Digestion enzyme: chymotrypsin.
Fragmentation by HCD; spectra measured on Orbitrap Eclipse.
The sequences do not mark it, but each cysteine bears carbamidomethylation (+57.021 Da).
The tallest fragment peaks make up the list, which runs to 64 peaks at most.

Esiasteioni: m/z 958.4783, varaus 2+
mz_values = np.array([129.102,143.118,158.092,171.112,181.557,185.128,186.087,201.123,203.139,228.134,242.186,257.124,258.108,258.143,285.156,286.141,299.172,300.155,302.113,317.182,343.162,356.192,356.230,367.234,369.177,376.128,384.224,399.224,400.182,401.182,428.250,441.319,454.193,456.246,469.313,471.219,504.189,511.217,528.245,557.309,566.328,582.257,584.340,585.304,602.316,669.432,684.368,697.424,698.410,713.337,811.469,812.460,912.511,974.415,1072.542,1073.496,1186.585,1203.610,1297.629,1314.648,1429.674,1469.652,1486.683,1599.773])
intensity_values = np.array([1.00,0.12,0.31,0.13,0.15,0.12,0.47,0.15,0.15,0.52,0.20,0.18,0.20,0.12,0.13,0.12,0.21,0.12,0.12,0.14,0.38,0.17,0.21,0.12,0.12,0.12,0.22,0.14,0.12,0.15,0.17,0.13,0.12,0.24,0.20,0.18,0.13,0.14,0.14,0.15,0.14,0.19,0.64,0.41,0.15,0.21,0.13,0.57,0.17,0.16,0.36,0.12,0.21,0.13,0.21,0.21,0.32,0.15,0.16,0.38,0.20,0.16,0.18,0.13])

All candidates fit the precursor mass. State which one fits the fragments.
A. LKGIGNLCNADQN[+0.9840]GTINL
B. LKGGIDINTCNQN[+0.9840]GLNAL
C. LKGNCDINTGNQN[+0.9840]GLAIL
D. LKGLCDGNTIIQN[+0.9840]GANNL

B - LKGGIDINTCNQN[+0.9840]GLNAL. Matched b and y ions: 2 for A, 16 for B, 2 for C and 2 for D.

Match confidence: 98%
Peak labels:
- y2, 203.139
- y3, 317.182
- y6, 602.316
- b2, 242.186
- b4, 356.230
- b5, 469.313
- b6, 584.340
- b7, 697.424
- b8, 811.469
- b9, 912.511
- b10, 1072.542
- b11, 1186.585
- b12, 1314.648
- b13, 1429.674
- b14, 1486.683
- b15, 1599.773
- y2-H2O, 185.128
- y3-H2O, 299.172
- y3-NH3, 300.155
- b6-H2O, 566.328
- b12-NH3, 1297.629
- b14-NH3, 1469.652
- a5, 441.319
- a7, 669.432
- internal-GGI, 228.134
- internal-GLN, 285.156
- internal-GID, 286.141
- internal-DIN, 343.162
- internal-GLNA, 356.192
- internal-NTC, 376.128
- internal-GIDI, 399.224
- internal-N[+0.9840]GLN, 400.182
- internal-IDIN, 456.246
- internal-TCNQ, 504.189